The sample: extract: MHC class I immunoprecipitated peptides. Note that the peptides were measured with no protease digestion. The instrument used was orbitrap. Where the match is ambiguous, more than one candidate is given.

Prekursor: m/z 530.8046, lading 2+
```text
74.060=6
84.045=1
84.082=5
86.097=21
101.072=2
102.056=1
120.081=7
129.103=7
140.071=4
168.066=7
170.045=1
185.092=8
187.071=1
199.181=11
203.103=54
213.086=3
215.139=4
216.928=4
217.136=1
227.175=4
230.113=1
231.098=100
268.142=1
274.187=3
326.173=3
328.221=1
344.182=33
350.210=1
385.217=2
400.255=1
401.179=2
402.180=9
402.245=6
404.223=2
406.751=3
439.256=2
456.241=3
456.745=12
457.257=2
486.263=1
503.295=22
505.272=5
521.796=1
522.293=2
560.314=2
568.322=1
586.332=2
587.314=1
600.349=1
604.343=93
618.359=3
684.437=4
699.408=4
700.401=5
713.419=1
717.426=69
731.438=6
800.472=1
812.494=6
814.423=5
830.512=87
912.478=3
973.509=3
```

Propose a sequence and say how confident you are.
{"TELLTTQRV": "firm"}

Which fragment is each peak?
a1 = 74.06, immonium E-H2O = 84.05, immonium L/I = 86.10, immonium Q = 101.07, immonium E = 102.06, int. LL-CO = 199.18, a2 = 203.10, b2-H2O = 213.09, int. LT = 215.14, int. LL = 227.18, int. TQ = 230.11, b2 = 231.10, y2 = 274.19, b3-H2O = 326.17, b3 = 344.18, y6-H2O++ = 350.21, y3-NH3 = 385.22, y3 = 402.25, y7-H2O++ = 406.75, b4-H2O = 439.26, y4-NH3 = 486.26, y4 = 503.30, precursor-H2O++ = 521.80, precursor-NH3++ = 522.29, y5-H2O = 586.33, y5-NH3 = 587.31, y5 = 604.34, y6-NH3 = 700.40, y6 = 717.43, y7-H2O = 812.49, y7 = 830.51

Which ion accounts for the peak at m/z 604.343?
Assignment for m/z 604.343: y5, i.e. the last 5 residues (TTQRV), charge 1+.

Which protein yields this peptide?
ATP-dependent RNA helicase DDX54 (DDX54, Q8TDD1), residues 355 to 363.

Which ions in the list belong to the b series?
b2 and b3.

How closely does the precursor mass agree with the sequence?
Against the calculated m/z of 530.8035, the error is +2.1 ppm.